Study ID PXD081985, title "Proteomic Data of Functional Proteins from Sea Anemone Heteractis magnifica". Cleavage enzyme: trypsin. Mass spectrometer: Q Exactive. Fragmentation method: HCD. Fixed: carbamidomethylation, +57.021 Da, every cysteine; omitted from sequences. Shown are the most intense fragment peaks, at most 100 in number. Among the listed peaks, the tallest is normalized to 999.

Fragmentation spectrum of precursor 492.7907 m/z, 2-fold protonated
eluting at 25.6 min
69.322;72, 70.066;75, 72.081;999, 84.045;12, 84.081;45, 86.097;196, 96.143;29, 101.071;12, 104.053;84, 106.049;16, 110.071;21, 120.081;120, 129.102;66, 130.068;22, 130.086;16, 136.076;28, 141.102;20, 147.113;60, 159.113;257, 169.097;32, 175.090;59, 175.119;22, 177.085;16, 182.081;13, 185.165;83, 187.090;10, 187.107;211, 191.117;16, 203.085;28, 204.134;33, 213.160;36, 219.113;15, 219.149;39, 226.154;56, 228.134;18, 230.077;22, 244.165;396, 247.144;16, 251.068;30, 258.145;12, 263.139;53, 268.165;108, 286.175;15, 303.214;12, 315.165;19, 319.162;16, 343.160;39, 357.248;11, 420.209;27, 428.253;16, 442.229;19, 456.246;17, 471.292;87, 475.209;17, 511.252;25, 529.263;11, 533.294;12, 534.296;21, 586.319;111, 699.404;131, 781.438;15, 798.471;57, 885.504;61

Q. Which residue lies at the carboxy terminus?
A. Lysine (K).

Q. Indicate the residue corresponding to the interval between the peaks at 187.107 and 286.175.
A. Subtraction gives 99.068, which matches the residue mass of valine (V) (99.068).

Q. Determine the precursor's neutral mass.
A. 983.567 Da, where the mass equals 2 times (m/z − 1.00728).

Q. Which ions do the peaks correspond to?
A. {"147.113": "y1", "244.165": "y2", "357.248": "y3", "471.292": "y5", "586.319": "y6", "699.404": "y7", "798.471": "y8", "885.504": "y9", "187.107": "b2", "286.175": "b3", "129.102": "y1-H2O", "130.086": "y1-NH3", "226.154": "y2-H2O", "781.438": "y8-NH3", "169.097": "b2-H2O", "268.165": "b3-H2O", "159.113": "a2", "185.165": "int(VL-CO)", "213.160": "int(VL)", "228.134": "int(GGL)", "230.077": "int(DGG)", "343.160": "int(LDGG)", "70.066": "immonium P", "72.081": "immonium V", "84.081": "immonium K-NH3", "86.097": "immonium L/I"}

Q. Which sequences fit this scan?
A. VSVLDGGLPK (very strong)

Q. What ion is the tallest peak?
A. Identity of m/z 72.081: immonium V - the immonium ion of valine.

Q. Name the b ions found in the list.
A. b2 and b3.

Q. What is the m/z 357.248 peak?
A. Peak m/z 357.248 -> y3: the last 3 residues (LPK), charge 1+.

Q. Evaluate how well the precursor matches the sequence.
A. The calculated m/z comes out at 492.7898, for an error of +1.7 ppm.